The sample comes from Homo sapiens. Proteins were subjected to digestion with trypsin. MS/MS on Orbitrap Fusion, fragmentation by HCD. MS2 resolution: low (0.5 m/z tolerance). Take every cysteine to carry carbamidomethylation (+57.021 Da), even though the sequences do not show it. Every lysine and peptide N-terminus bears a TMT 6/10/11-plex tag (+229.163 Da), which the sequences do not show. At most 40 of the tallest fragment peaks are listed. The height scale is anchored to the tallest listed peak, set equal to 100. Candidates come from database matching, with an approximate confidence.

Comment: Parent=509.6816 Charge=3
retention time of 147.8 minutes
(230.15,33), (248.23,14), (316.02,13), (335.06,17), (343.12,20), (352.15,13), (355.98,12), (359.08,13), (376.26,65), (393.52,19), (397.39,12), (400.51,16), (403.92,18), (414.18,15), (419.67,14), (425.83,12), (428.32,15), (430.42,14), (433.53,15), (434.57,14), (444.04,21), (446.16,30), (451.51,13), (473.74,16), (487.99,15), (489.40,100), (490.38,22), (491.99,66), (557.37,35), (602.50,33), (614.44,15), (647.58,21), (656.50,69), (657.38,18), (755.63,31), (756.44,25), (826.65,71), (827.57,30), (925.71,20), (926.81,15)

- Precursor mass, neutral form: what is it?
  The calculation (m/z − 1.00728) × 3 returns 1526.023 Da.

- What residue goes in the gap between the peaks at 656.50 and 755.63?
  Spacing 99.13 -> valine (V), residue mass 99.07.

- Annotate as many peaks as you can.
  376.26 y1
489.40 y2
602.50 y3
343.12 b1
557.37 b3
656.50 b4
755.63 b5
826.65 b6
925.71 b7
414.18 b6(2+) or a2
490.38 y2+i
657.38 b4+i
827.57 b6+i
926.81 b7+i

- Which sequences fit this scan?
  #1 LVDVVAVILK (99%)

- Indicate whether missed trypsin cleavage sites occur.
  Missed cleavages: none.